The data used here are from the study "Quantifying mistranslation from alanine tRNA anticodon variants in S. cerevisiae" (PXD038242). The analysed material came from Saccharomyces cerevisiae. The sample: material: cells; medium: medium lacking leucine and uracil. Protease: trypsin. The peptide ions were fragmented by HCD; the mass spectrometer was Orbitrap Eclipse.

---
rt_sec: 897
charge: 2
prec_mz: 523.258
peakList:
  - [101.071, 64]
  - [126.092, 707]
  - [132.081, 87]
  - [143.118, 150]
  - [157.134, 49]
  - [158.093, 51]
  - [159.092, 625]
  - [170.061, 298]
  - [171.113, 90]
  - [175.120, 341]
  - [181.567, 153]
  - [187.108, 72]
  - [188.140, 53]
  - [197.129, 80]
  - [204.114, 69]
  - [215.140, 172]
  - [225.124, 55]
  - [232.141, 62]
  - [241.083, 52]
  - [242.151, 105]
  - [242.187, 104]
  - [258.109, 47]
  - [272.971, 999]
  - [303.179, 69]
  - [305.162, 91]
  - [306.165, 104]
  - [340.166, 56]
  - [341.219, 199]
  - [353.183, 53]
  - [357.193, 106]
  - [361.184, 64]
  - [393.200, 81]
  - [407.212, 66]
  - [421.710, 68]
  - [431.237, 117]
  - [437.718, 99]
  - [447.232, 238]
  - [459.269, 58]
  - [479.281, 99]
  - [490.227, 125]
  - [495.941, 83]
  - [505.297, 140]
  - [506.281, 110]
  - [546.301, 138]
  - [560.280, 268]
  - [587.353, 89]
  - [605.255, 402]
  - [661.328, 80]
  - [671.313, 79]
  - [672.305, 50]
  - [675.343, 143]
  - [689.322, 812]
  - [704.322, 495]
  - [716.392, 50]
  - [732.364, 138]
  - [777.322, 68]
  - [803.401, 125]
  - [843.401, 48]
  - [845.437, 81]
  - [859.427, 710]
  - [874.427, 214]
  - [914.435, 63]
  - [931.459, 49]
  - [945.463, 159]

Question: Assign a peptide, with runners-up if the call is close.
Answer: WK[Acetyl]EEQQR, 0.99

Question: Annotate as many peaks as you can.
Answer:
| m/z | ion |
|---|---|
| 101.071 | Imm-Q |
| 126.092 | Imm-K(ac)-NH3 |
| 143.118 | Imm-K(ac) |
| 158.093 | y1-NH3 |
| 159.092 | Imm-W |
| 175.120 | y1 |
| 303.179 | y2 |
| 340.166 | b2-NH3 |
| 357.193 | b2 |
| 431.237 | y3 |
| 560.280 | y4 |
| 671.313 | y5-H2O |
| 689.322 | y5 |
| 859.427 | y6 |

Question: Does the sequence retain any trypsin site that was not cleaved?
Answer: None.